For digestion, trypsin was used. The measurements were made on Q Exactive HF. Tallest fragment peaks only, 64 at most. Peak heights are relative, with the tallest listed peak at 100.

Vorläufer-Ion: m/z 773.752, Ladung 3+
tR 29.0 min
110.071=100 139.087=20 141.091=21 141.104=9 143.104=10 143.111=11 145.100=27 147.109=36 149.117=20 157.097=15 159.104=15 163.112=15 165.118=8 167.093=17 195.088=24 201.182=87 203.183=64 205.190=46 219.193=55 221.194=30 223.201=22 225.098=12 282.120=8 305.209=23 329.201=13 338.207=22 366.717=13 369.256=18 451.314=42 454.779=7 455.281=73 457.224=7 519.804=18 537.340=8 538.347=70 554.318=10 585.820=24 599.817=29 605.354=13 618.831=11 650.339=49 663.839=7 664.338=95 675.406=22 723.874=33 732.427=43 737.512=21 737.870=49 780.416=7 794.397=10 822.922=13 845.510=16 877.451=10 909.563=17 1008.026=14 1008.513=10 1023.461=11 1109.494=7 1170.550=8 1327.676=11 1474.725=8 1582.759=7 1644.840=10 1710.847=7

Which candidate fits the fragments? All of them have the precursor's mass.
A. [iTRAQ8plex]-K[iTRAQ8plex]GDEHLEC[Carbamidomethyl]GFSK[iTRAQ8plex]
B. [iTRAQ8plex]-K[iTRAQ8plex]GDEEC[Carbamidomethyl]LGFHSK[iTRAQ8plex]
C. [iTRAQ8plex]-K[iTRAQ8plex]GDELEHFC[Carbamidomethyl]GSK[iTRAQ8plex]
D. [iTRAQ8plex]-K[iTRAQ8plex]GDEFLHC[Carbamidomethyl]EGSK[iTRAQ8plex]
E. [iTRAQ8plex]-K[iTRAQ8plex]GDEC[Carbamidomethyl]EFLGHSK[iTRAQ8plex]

Answer: E, [iTRAQ8plex]-K[iTRAQ8plex]GDEC[Carbamidomethyl]EFLGHSK[iTRAQ8plex].

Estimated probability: 99%
Peak identities:
mz,ion
110.07,imm(H)
167.09,int GH-CO
195.09,int GH
225.10,int HS
282.12,int GHS
305.21,tag ion
329.20,y3-H2O++
338.21,y3++
366.72,y4++
369.26,b1++
451.31,y1+
455.28,b3++
519.80,b4++
538.35,y2+
599.82,b5++
664.34,b6++
675.41,y3+
732.43,y4+
737.51,b1+
737.87,b7++
822.92,b9++
845.51,y5+
909.56,b3+
1327.68,b6+
1474.73,b7+
1582.76,y11+
1644.84,b9+